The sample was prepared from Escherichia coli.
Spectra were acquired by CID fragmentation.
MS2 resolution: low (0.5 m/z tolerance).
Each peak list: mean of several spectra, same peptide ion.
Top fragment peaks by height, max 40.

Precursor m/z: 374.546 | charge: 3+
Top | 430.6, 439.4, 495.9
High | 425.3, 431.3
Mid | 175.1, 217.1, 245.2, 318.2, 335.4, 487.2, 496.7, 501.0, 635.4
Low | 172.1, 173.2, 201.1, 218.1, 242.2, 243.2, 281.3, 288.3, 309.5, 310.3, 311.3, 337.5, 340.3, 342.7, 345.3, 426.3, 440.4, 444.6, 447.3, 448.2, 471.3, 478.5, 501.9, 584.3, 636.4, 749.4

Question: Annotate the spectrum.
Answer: y1 +R 175.1, y2 +L 288.3, y3 +H 425.3, y5 +PI 635.4, y5²⁺ 318.2, y6 +N 749.4, y7²⁺ +Q 439.4, y8²⁺ +L 495.9, b2 +ML 245.2, b4 +QN 487.2, b5 +P 584.3, a2 217.1, a3 345.3, y3 iso1 426.3, y5 iso1 636.4

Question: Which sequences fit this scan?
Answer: MLQNPIHLR
Probability correct: 99%

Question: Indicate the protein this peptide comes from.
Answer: Uncharacterized protein YjaG (yjaG, P32680), residues 1 to 9.

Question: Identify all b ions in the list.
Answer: b2, b4 and b5.

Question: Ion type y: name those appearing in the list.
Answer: y1, y2, y3, y5, y6, y7 and y8.